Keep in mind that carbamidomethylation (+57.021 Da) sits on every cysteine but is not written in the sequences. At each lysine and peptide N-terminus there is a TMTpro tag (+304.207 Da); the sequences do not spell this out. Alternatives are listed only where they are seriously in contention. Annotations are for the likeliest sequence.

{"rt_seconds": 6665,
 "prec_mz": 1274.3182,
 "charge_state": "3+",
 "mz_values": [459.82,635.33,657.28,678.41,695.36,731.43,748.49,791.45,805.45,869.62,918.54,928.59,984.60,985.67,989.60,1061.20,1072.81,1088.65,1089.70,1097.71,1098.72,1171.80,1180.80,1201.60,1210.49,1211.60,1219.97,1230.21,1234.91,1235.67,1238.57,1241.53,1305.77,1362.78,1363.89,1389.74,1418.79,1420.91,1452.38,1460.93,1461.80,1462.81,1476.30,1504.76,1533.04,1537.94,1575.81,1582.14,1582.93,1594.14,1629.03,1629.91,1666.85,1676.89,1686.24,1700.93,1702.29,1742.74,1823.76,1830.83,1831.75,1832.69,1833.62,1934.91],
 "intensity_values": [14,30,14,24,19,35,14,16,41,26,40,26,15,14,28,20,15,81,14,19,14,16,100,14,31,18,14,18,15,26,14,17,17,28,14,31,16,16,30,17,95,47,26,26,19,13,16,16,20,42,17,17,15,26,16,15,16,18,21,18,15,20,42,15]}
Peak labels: 678.41: y5+, 791.45: y6+ +I, 928.59: y7+ +H, 1201.60: y9+ +LC, 1389.74: y11+ +ST, 695.36: y11++, 1504.76: y12+ +D, 1575.81: y13+ +A, 1676.89: y14+ +T, 1934.91: y16+ +EE, 1061.20: y18++ +SV, 1180.80: y21++ +PAA, 1230.21: y22++ +V, 1452.38: y26++, 1594.14: y29++ +LGI, 635.33: b4+, 748.49: b5+ +L, 805.45: b6+ +G, 918.54: b7+ +I, 459.82: b7++, 989.60: b8+ +A, 1362.78: b11+ +VCN, 1461.80: b12+ +V, 1700.93: b15+ +PAA, 1629.03: b29++, 1686.24: b30++ +N, 1742.74: b31++ +L, 1171.80: y21-H2O++, 731.43: y19+++ or b12++, 1088.65: b9+ or y8+, 1363.89: b11+ 13C, 1462.81: b12+ 13C
Matches: {"SAGDLGIAVCNVPAASVEETADSTLCHILNLYR": "90%"}
Matched intensity: 62%
Protein: C-terminal-binding protein 1 (CTBP1, Q13363)
Residues: 109-141
Taxon: Homo sapiens
Measured neutral mass: 3819.933 Da
Order not shown by the fragments: S1-D4, V9-N11, P13-A15, S16-V17, S23-T24, L25-C26, Y32-R33

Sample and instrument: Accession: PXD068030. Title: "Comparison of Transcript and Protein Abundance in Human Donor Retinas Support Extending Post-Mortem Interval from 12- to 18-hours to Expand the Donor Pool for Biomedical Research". The analysed material came from Homo sapiens. Sample details: material: retina (macular punch inferior to fovea); mixed in multiplex: post-mortem interval 12 h and 18 h, 7 donors; fraction: high pH fraction 29% acetonitrile. Proteins were proteolysed with trypsin. The peptide ions were fragmented by CID; the mass spectrometer was Orbitrap Eclipse. Fragment m/z values are accurate only to about 0.5.